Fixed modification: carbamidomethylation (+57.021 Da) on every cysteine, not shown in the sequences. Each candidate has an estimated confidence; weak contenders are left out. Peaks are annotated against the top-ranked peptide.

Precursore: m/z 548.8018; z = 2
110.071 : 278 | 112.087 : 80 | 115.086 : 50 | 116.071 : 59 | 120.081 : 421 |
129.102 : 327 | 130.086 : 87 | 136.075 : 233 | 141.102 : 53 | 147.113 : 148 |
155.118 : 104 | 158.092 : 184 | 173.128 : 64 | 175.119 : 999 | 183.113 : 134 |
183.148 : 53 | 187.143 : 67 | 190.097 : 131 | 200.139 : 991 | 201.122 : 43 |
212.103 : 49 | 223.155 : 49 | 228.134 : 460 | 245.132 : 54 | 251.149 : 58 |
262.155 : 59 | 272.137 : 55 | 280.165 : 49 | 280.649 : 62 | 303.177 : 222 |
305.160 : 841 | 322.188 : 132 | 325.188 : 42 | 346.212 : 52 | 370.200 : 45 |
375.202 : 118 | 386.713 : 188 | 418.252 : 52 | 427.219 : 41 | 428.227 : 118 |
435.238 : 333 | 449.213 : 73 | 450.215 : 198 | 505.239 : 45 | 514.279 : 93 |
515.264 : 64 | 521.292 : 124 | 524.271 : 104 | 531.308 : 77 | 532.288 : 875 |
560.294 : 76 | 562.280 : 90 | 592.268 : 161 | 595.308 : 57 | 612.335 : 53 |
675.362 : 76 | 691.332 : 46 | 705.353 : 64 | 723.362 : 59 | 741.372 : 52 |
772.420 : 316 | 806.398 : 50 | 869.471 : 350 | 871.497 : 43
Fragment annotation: 129.102 y1-H2O, 130.086 y1-NH3, 147.113 y1, 200.139 a2, 228.134 b2, 325.188 b3, 346.212 y3, 386.713 y7++, 427.219 internal PLTD, 435.238 y8++, 524.271 internal PPLTD, 562.280 y5, 595.308 internal PPLTDA, 675.362 y6, 772.420 y7, 869.471 y8
Proposed peptide: NLPPLTDAQK
Certainty: confident
Formula: C48H81N13O16; Calculated mass: 1095.5924 Da; Mass error: -3.1 ppm; Backbone bonds with an ion: 6 of 9; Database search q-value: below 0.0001; Neutral mass: 1095.589 Da

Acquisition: The analysed material came from Mus musculus. Digested with trypsin. Acquisition: HCD on Orbitrap Exploris 480.